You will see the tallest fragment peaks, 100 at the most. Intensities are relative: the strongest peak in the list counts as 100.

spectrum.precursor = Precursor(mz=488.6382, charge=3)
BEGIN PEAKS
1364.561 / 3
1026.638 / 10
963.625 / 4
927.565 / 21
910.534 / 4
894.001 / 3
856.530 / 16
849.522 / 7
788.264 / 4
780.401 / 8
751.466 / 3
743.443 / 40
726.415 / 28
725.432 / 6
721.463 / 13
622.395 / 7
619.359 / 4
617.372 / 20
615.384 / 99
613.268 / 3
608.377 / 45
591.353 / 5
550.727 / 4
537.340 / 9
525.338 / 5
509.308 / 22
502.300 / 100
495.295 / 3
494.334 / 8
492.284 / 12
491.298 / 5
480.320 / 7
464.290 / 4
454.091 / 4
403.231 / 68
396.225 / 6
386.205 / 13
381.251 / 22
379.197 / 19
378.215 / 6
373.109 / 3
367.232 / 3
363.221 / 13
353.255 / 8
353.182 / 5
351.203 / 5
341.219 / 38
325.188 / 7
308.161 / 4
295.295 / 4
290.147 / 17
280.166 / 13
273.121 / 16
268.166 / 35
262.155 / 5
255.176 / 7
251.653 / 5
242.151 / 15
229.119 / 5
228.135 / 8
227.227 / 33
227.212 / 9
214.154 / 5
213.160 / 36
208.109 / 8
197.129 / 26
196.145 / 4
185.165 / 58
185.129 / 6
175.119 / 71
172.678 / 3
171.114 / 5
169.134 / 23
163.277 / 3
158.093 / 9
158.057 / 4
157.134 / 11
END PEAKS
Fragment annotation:
int. AL-CO 157.134
y_1-NH3 158.093
int. PV-CO 169.134
int. VA 171.114
y_1 175.119
int. AL 185.129
a_2 185.165
int. PV 197.129
b_2 213.160
int. LQ-CO 214.154
int. VQ 228.135
int. LD 229.119
int. LQ 242.151
y_4++ 251.653
int. PVA 268.166
y_2-NH3 273.121
y_2 290.147
int. VQP 325.188
b_3 341.219
y_6-H2O++ 363.221
int. PVAL 381.251
y_3-NH3 386.205
int. QPVA 396.225
y_3 403.231
y_8++ 464.290
y_4 502.300
int. PVALQ 509.308
b_5 537.340
b_6-NH3 591.353
b_6 608.377
y_5 615.384
y_11-H2O++ 617.372
int. PVALQL 622.395
b_7 721.463
y_6-H2O 725.432
y_6-NH3 726.415
y_6 743.443
b_8 849.522
y_7 856.530
y_8-NH3 910.534
y_8 927.565
y_9 1026.638
Peptide candidates:
  LVQPVALQLVLDR (prob. 99%)
Chemical formula: C67H118N18O18
Error: +3.8 ppm
Bond coverage: 11 of 12
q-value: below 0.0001
Residues whose order the peaks leave open: L1-V2

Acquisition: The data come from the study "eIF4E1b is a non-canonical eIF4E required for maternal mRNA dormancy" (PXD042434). Taxon: Danio rerio. Peptides were produced with trypsin as the protease. How were the ions fragmented? By HCD.